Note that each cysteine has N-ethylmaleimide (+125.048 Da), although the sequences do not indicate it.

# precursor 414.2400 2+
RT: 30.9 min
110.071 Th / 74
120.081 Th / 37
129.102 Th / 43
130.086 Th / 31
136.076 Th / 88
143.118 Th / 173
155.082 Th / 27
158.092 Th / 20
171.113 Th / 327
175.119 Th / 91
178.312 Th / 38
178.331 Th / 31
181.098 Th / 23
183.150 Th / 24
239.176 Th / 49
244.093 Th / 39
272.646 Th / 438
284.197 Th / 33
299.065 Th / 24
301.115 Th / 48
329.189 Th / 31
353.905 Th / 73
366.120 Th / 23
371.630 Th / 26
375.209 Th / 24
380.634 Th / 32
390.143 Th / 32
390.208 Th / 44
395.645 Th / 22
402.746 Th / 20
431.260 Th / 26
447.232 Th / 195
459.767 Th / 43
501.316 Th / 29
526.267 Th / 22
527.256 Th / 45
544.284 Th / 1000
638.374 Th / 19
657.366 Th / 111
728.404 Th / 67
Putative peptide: VALPGSGAR, 0.99
Modifications: none
Chemical formula: C35H62N12O11
Calculated mass: 826.4661 Da
Precursor error: -0.8 ppm
Explained intensity: 73%
Bond coverage: 6 of 8
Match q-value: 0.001
Measured neutral mass: 826.465 Da
Order not fixed by the main ion series: S6-A8
Annotation:
- y6+, 544.28
- y6++, 272.65
- b2+, 171.11
- y5+, 447.23
- a2+, 143.12
- y7+, 657.37
- y1+, 175.12
- y8+, 728.40
- y6-NH3+, 527.26
- y4+, 390.21
- b3+, 284.20
- y7++, 329.19
- PG internal, 155.08
- y1-NH3+, 158.09

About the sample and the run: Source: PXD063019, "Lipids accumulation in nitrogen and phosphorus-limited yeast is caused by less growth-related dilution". Species in the dataset: Yarrowia lipolytica and Rhodotorula toruloides. Sample conditions: strain: IFO0880; material: cells; method: label-free data-dependent acquisition, Orbitrap Fusion Lumos. Enzyme used for proteolysis: trypsin. Fragmentation | HCD.